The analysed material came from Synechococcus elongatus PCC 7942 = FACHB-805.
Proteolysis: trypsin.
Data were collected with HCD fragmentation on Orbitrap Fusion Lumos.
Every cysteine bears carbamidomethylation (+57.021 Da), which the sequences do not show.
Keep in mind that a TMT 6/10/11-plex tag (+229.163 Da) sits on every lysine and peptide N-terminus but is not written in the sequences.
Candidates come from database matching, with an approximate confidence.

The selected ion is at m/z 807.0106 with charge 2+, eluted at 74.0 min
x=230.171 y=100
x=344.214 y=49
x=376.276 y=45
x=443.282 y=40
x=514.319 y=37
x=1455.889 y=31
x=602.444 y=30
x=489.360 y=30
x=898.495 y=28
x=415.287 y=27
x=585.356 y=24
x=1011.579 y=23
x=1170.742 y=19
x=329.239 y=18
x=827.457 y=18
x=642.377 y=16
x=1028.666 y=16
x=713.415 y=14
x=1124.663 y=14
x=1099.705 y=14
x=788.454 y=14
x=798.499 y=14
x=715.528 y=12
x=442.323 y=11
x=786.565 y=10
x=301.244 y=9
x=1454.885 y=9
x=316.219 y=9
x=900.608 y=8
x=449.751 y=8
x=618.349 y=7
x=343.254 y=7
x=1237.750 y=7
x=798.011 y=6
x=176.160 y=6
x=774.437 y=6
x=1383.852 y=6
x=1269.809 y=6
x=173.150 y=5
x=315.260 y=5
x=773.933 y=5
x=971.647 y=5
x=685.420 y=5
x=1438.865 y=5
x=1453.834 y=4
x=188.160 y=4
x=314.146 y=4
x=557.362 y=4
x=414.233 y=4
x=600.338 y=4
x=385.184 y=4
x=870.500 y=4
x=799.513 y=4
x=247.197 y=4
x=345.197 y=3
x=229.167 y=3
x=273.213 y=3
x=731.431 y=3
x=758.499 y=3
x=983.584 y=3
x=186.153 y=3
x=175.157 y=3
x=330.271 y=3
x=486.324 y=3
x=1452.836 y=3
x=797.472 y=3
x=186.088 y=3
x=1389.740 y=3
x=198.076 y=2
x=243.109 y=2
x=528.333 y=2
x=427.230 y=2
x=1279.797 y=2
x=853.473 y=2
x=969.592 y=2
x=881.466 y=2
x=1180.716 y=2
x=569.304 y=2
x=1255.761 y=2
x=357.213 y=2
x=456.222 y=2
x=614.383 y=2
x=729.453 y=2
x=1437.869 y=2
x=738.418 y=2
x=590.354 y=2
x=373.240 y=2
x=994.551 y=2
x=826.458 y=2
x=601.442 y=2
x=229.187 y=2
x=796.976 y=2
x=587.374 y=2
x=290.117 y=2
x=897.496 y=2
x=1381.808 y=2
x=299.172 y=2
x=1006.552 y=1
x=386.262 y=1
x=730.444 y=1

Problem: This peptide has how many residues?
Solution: Number of residues: 12.

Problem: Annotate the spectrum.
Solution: {"376.276": "y1+ +K", "489.360": "y2+ +L", "602.444": "y3+ +L", "715.528": "y4+ +I", "786.565": "y5+ +A", "900.608": "y6+ +N", "971.647": "y7+ +A", "486.324": "y7++", "1028.666": "y8+ +G", "1099.705": "y9+ +A", "1170.742": "y10+ +A", "1269.809": "y11+ +V", "344.214": "b1+ +N", "443.282": "b2+ +V", "514.319": "b3+ +A", "585.356": "b4+ +A", "642.377": "b5+ +G", "713.415": "b6+ +A", "827.457": "b7+ +N", "898.495": "b8+ +A", "1011.579": "b9+ +I", "1124.663": "b10+ +L", "1237.750": "b11+ +L", "881.466": "b8-NH3+", "994.551": "b9-NH3+", "316.219": "a1+", "415.287": "a2+", "557.362": "a4+", "614.383": "a5+", "685.420": "a6+", "870.500": "a8+", "983.584": "a9+", "798.011": "p-H2O++", "798.499": "p-NH3++", "186.088": "internal AN", "243.109": "internal GAN", "299.172": "internal NAI", "314.146": "internal AGAN", "230.171": "intact tag"}

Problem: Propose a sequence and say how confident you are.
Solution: NVAAGANAILLK
Reliability: near certain

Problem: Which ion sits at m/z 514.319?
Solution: The identity of the m/z 514.319 peak is b3+: the first 3 residues (NVA), charge 1+.

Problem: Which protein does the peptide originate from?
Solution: Chaperonin GroEL (groEL, P22879), residues 105 to 116; number of other genes with the same peptide: 1.

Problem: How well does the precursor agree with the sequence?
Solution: The error is -0.7 ppm relative to the theoretical m/z of 807.0112.

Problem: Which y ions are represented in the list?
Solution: y1, y2, y3, y4, y5, y6, y7, y8, y9, y10 and y11.